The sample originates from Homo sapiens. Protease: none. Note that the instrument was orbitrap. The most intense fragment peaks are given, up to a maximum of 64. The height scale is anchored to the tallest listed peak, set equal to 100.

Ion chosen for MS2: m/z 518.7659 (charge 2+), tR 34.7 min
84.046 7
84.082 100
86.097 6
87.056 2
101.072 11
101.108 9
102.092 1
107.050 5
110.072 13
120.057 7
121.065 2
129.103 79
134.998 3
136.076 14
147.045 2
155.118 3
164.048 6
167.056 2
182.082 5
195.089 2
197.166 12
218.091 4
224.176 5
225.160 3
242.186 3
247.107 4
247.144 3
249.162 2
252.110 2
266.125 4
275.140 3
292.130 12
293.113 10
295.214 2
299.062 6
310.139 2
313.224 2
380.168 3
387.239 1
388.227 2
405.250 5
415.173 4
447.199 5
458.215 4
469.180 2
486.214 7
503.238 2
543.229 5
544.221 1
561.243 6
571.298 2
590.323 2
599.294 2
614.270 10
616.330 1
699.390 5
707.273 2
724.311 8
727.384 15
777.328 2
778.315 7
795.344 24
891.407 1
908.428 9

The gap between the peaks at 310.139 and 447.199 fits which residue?
Difference 137.060, in line with histidine (H) (residue mass 137.059).

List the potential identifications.
KLAYGGHQY (0.99)

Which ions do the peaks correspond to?
84.046 (imm(Q-NH3)) | 84.082 (imm(K-NH3)) | 86.097 (imm(L/I)) | 101.072 (imm(Q)) | 101.108 (a1) | 110.072 (imm(H)) | 136.076 (imm(Y)) | 182.082 (y1) | 224.176 (b2-H2O) | 225.160 (b2-NH3) | 242.186 (b2) | 252.110 (GGH internal) | 292.130 (y2-H2O) | 293.113 (y2-NH3) | 295.214 (b3-H2O) | 310.139 (y2) | 313.224 (b3) | 380.168 (GGHQ internal) | 415.173 (YGGH internal) | 447.199 (y3) | 486.214 (y4-H2O) | 544.221 (y5-NH3) | 561.243 (y5) | 699.390 (a7) | 707.273 (y6-NH3) | 724.311 (y6) | 727.384 (b7) | 778.315 (y7-NH3) | 795.344 (y7) | 891.407 (y8-NH3) | 908.428 (y8)

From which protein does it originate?
Synergin gamma (SYNRG, Q9UMZ2), residues 1281 to 1289.

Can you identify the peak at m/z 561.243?
For m/z 561.243, the assignment is y5: the last 5 residues (GGHQY), charge 1+.

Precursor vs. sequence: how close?
Calculation gives m/z 518.7642, hence an error of +3.3 ppm.

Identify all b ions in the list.
b2, b3 and b7.